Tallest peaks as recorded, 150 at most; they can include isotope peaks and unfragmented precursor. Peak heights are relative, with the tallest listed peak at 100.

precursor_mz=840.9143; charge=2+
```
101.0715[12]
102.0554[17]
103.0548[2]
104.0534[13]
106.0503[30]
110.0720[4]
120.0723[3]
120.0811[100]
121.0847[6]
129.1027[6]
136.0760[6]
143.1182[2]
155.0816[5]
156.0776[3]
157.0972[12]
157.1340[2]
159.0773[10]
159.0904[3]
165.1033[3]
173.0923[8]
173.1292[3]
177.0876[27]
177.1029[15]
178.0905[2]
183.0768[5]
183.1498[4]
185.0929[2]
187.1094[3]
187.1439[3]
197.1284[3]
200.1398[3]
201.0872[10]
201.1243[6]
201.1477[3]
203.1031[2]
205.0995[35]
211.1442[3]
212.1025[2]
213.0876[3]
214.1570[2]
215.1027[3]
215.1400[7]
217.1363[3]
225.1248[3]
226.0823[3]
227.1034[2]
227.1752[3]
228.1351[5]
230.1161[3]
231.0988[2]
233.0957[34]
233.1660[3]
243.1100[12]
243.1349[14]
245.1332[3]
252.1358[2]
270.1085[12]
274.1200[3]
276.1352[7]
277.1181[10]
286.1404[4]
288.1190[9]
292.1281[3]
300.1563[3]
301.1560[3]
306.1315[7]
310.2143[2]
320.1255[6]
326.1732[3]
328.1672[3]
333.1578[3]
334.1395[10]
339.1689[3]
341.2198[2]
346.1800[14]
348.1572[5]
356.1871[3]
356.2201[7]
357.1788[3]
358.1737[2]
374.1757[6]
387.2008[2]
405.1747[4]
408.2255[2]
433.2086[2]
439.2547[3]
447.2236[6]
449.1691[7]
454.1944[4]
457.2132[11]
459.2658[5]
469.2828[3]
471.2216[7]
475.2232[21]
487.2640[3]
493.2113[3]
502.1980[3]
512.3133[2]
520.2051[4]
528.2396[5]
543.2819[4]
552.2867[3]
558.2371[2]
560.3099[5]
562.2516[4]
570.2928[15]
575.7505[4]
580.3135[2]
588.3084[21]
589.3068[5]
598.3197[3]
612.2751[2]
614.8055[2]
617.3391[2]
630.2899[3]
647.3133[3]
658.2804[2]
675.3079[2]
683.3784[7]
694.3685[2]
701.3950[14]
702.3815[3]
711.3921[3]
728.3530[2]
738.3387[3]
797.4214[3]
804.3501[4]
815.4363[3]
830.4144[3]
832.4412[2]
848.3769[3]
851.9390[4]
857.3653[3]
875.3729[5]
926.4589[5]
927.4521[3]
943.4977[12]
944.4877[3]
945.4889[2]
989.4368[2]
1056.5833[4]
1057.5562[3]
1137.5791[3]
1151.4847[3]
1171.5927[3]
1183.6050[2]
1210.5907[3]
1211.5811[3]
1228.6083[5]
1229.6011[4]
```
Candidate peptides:
1. TMLELLNQLDGFEAS (very strong, 99%)
PTMs: none | Mass error: +3.8 ppm | Explained intensity: 66% | Measured neutral mass: 1679.814 Da | Peptide ends: one end was not made by the enzyme | Order taken from the database: T1-M2
Peak annotations:
* 101.0715 = imm(Q)
* 102.0554 = imm(E)
* 104.0534 = imm(M)
* 106.0503 = y1
* 120.0811 = imm(F)
* 121.0847 = imm(F) isotope
* 159.0773 = y2-H2O
* 173.0923 = int EA-CO
* 177.0876 = y2
* 178.0905 = y2 isotope
* 183.0768 = int EA-H2O
* 200.1398 = int LN-CO
* 201.0872 = int EA
* 205.0995 = a2
* 215.1400 = int LE-CO
* 217.1363 = int ML-CO
* 225.1248 = int LE-H2O
* 227.1752 = int LL
* 228.1351 = int LN
* 233.0957 = b2
* 243.1100 = int NQ
* 243.1349 = int LE
* 245.1332 = int ML
* 277.1181 = int FE
* 286.1404 = int LDG
* 288.1190 = y3-H2O
* 306.1315 = y3
* 320.1255 = int DGF
* 328.1672 = b3-H2O
* 334.1395 = int GFE
* 341.2198 = int LLN
* 346.1800 = b3
* 348.1572 = int FEA
* 356.2201 = int LEL
* 357.1788 = int QLD
* 374.1757 = int MLE
* 433.2086 = int LDGF
* 449.1691 = int DGFE
* 457.2132 = b4-H2O
* 471.2216 = int NQLD
* 475.2232 = b4
* 487.2640 = int MLEL
* 560.3099 = a5
* 570.2928 = b5-H2O
* 588.3084 = b5
* 589.3068 = b5 isotope
* 683.3784 = b6-H2O
* 701.3950 = b6
* 738.3387 = y7
* 797.4214 = b7-H2O
* 815.4363 = b7
* 848.3769 = y8-H2O
* 926.4589 = b8-NH3
* 943.4977 = b8
* 1056.5833 = b9
* 1171.5927 = b10
* 1228.6083 = b11
* 1229.6011 = b11 isotope

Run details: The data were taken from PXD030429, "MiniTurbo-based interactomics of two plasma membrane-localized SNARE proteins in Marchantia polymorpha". The sample derives from Marchantia polymorpha. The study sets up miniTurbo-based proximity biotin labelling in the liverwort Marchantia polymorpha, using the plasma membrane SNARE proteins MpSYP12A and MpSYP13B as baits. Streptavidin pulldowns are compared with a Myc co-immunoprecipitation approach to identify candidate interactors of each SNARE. Digested with trypsin. The mass spectrometer used was Q Exactive, with HCD as the fragmentation method.